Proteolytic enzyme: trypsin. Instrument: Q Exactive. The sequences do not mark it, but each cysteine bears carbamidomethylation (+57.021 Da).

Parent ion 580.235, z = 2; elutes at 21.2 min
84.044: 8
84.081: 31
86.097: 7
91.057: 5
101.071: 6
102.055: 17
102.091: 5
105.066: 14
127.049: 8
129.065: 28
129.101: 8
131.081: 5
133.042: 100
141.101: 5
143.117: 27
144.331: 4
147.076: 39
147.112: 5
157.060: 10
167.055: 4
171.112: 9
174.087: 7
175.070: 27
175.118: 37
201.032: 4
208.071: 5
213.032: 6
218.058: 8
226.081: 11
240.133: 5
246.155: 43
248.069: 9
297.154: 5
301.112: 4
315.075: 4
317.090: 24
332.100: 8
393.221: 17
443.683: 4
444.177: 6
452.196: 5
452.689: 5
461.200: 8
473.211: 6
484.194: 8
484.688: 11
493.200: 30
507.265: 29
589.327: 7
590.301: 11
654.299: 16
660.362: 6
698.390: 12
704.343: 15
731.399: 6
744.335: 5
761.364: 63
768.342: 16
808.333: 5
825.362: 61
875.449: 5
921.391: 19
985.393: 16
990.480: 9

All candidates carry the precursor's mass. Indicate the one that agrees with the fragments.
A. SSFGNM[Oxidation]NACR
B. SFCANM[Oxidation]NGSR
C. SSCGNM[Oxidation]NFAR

SSCGNM[Oxidation]NFAR, option C.

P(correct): 99%
Peak annotations:
| m/z | ion |
|---|---|
| 133.042 | Imm-C(cam) |
| 761.364 | y7-CH4SO |
| 825.362 | y7 |
| 246.155 | y2 |
| 147.076 | a2 |
| 175.118 | y1 |
| 493.200 | y8++ |
| 507.265 | y4 |
| 175.070 | b2 |
| 317.090 | b3-H2O |
| 921.391 | y8-CH4SO |
| 393.221 | y3 |
| 768.342 | y6 |
| 985.393 | y8 |
| 654.299 | y5 |
| 704.343 | y6-CH4SO |
| 590.301 | y5-CH4SO |
| 484.688 | y8-NH3++ |
| 157.060 | b2-H2O |
| 332.100 | int(CGN) |
| 461.200 | y8-CH4SO++ |
| 808.333 | y7-NH3 |